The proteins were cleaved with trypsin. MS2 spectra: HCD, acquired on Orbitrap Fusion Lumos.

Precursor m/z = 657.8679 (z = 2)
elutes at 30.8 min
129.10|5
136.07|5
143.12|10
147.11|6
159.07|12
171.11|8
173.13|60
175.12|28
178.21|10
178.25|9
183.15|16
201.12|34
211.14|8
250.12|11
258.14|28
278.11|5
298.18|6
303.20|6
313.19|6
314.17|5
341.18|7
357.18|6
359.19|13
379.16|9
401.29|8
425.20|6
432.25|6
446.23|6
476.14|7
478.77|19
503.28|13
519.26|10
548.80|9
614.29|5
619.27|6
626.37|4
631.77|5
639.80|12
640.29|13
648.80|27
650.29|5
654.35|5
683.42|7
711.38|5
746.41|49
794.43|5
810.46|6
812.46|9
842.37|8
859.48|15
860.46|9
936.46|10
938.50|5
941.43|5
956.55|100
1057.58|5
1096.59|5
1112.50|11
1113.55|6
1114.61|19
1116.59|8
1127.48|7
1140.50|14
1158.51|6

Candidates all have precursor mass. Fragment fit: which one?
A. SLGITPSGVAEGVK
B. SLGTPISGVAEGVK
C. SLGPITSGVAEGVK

B
Matched b and y ions per candidate: 10 for A, 14 for B and 10 for C.

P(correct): 0.99
Matched peaks:
147.11 y1
303.20 y3
432.25 y4
503.28 y5
746.41 y8
859.48 y9
956.55 y10
478.77 y10++
1057.58 y11
1114.61 y12
201.12 b2
258.14 b3
359.19 b4
812.46 b9
129.10 y1-H2O
1096.59 y12-H2O
548.80 y12-H2O++
341.18 b4-H2O
794.43 b9-H2O
173.13 a2
143.12 int. LG-CO
159.07 int. GT
171.11 int. LG
183.15 int. PI-CO
211.14 int. PI
298.18 int. PIS